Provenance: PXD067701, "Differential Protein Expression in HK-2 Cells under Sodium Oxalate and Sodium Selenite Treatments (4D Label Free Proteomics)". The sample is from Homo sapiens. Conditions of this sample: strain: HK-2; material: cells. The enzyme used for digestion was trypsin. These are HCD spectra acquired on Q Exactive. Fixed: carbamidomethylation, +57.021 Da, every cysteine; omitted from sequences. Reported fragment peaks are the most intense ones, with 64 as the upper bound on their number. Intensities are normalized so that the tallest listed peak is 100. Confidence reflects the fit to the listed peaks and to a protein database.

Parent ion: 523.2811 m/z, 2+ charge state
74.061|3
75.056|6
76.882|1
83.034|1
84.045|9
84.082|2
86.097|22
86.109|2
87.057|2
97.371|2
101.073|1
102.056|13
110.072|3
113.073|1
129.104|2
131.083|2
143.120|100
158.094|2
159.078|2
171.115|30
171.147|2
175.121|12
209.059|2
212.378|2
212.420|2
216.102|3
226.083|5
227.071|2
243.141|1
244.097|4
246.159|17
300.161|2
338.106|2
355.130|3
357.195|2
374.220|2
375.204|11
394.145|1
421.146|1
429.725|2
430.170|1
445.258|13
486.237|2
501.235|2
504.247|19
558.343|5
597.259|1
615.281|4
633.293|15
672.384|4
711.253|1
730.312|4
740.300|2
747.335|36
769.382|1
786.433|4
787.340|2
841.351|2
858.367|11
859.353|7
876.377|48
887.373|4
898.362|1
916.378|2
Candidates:
1) ASTNNIAQAR 0.75
2) SATNNIAQAR 0.25
Measured neutral mass: 1044.548 Da
Peak assignments under the best match: {"74.06": "immonium T", "84.05": "immonium Q-NH3", "86.10": "immonium L/I", "87.06": "immonium N", "101.07": "immonium Q", "131.08": "a2", "158.09": "y1-NH3", "159.08": "b2", "175.12": "y1", "246.16": "y2", "357.20": "y3-NH3", "374.22": "y3", "445.26": "y4", "558.34": "y5", "672.38": "y6", "786.43": "y7"}